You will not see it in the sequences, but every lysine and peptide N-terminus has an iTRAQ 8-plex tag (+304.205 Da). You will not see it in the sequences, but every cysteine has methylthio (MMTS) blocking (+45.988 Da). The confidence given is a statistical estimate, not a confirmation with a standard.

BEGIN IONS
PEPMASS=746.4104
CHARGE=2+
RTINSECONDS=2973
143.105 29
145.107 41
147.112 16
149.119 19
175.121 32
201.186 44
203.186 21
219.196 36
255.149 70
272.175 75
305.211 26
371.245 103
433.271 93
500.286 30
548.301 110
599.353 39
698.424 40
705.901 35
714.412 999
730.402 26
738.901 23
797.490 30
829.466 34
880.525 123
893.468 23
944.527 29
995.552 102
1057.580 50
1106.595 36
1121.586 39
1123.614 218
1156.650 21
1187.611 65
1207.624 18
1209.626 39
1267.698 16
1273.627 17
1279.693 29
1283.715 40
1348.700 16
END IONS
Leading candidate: QDM(+15.99)VVVEVPR
ID confidence: 99%
Elemental formula: C57[13C]7H110N17[15N]O20S | Theoretical neutral mass: 1490.8070 Da | Precursor error: -0.5 ppm | Intensity explained: 70% | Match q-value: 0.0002 | Measured neutral mass: 1490.806 Da | Order not shown by the fragments: none
Fragment ions: 175.121 (y1+), 255.149 (y2-NH3+), 272.175 (y2+), 371.245 (y3+), 433.271 (b1+), 500.286 (y4+), 548.301 (b2+), 599.353 (y5+), 698.424 (y6+), 714.412 (p-CH4SO++), 730.402 (b4-CH4SO+), 797.490 (y7+), 880.525 (y8-CH4SO+), 893.468 (b5+), 944.527 (y8+), 995.552 (y9-CH4SO+), 1121.586 (b7+), 1156.650 (b8-CH4SO+)

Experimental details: Species listed for the study: Lupinus albus and Lupinus mutabilis. The study asks how sugar starvation and asparagine feeding change the proteome of lupin embryonic axes, with a focus on lipid breakdown, peroxisomes and autophagy. Embryonic axes of white lupin and Andean lupin were isolated from imbibed seeds and cultured for 96 h in the dark on Heller medium with or without 60 mM sucrose, each with or without 35 mM asparagine. Proteins were compared by multiplexed iTRAQ labelling in three independent experiments. Experimental condition: material: embryonic axes; time: 96 h in vitro culture; medium: Heller medium. Protease for the digest: trypsin. Run on Q Exactive.